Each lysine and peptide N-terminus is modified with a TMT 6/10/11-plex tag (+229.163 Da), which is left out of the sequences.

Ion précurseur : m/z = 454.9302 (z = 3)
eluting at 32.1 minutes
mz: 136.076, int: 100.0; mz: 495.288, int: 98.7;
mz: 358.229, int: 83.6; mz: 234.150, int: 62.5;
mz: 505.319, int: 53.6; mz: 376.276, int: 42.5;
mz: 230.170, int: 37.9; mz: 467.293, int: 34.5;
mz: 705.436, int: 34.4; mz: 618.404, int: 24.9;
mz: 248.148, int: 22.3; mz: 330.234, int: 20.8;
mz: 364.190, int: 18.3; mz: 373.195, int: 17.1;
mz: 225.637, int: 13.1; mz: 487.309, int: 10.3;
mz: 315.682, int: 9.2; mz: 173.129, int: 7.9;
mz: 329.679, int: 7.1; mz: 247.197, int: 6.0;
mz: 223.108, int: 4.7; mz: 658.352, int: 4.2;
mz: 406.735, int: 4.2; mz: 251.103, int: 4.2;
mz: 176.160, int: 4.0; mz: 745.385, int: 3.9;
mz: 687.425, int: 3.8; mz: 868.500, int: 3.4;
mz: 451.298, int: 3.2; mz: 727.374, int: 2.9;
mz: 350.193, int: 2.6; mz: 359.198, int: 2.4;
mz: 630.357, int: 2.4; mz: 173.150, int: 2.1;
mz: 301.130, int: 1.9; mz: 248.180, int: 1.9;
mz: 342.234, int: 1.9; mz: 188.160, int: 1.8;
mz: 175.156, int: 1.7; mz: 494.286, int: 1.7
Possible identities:
1. QHYSLEK, near certain
Modifications: only the fixed ones
Elemental formula: C56[13C]8H101N13[15N]2O17
Calculated monoisotopic mass: 1361.7709 Da
Mass error: -1.6 ppm
Matched intensity: 83%
Cleavages seen: 6 of 6
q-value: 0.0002
From protein: Stretchin-Mlck, isoform U (Strn-Mlck, A0A0B4KG35)
Residues: 5979-5985
Taxon: Drosophila melanogaster
Measured neutral mass: 1361.769 Da
Stretches of unproven order: none
Peak assignments: 136.076 imm Y | 223.108 internal-YS-CO | 230.170 intact tag | 248.148 b2^2 | 251.103 internal-YS | 301.130 internal-HY | 329.679 b3^2 | 330.234 a1 | 358.229 b1 | 364.190 b4-H2O^2 | 373.195 b4^2 | 376.276 y1 | 467.293 a2 | 487.309 y2-H2O | 495.288 b2 | 505.319 y2 | 618.404 y3 | 630.357 a3 | 658.352 b3 | 687.425 y4-H2O | 705.436 y4 | 727.374 b4-H2O | 745.385 b4 | 868.500 y5

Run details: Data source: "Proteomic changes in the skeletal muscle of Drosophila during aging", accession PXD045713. Organism of origin: Drosophila melanogaster. The sample: run type: fraction series; strain: w1118; material: thorax (skeletal muscle), male; mixed conditions: age 1 week and 8 weeks; fraction: 2. Digestion: trypsin. These are HCD spectra acquired on Orbitrap Fusion.